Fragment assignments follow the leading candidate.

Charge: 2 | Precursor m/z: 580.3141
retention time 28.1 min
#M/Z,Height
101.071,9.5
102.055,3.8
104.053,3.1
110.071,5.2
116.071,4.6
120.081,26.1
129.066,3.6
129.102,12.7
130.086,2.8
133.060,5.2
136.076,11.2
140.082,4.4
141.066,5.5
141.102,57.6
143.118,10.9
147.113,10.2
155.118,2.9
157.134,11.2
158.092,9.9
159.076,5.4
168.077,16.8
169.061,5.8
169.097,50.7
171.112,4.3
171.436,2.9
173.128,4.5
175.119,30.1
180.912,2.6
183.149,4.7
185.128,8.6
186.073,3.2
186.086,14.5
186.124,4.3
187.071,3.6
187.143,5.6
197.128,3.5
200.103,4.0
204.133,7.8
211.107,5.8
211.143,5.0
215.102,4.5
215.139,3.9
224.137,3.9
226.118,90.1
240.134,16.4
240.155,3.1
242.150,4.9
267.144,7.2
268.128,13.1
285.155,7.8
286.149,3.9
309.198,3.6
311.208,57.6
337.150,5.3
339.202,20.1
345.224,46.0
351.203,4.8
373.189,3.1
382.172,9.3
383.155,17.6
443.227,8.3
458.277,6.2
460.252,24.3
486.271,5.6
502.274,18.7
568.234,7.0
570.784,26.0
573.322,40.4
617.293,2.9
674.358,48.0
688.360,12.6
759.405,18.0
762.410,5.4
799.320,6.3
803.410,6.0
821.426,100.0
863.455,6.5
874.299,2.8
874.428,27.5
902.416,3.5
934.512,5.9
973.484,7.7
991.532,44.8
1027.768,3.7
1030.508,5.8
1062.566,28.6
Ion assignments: 821.426 = y8 | 226.118 = b3 | 311.208 = a4 | 141.102 = a2 | 169.097 = b2 | 674.358 = y7 | 991.532 = y10 | 175.119 = y1 | 1062.566 = y11 | 120.081 = immonium F | 339.202 = b4 | 502.274 = y5 | 143.118 = int GI-CO | 158.092 = y1-NH3 | 101.071 = immonium Q | 458.277 = a5 | 803.410 = y8-H2O | 934.512 = y9 | 486.271 = b5 | 242.150 = int AGI | 171.112 = int GI | 200.103 = int AQ | 286.149 = y2-NH3 | 129.066 = int AG
Proposed sequence: PAGIFTAGAAQR (prob. 0.99)
Modified residues: none | Theoretical neutral mass: 1158.6146 Da | Precursor mass error: -0.8 ppm | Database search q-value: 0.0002 | Measured neutral mass: 1158.614 Da

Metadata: The digestion used trypsin. How were the spectra acquired? On Q Exactive HF, using HCD.